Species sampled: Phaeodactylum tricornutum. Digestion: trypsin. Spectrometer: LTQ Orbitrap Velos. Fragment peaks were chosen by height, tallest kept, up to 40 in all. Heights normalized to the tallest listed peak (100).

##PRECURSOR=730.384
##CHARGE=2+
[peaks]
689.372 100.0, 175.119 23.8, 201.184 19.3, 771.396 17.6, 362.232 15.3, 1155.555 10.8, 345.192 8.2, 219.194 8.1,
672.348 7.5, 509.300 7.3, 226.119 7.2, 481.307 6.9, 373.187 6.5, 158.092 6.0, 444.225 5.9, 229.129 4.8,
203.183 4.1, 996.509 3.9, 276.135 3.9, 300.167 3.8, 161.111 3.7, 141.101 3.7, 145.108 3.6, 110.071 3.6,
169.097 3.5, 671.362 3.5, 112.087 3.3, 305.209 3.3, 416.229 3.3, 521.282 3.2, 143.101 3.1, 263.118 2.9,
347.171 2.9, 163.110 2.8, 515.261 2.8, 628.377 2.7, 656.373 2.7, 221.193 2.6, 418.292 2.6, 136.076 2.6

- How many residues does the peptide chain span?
  11 residues.

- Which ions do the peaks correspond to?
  [(175.119, "y1+"), (521.282, "y5+"), (689.372, "y7+"), (345.192, "y7++"), (362.232, "b1+"), (509.300, "b2+"), (656.373, "b3+"), (771.396, "b4+"), (996.509, "b7+"), (158.092, "y1-NH3+"), (229.129, "y2-NH3+"), (300.167, "y3-NH3+"), (672.348, "y7-NH3+"), (481.307, "a2+"), (628.377, "a3+"), (141.101, "int. PA-CO"), (169.097, "int. PA"), (226.119, "int. PAG"), (276.135, "int. AGF"), (347.171, "int. AGFA"), (373.187, "int. PAGF"), (444.225, "int. PAGFA"), (515.261, "int. PAGFAA"), (112.087, "Imm-R-NH3")]

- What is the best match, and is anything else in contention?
  [iTRAQ8plex]-GFFDPAGFAAR - 99%

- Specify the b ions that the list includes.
  b1, b2, b3, b4 and b7.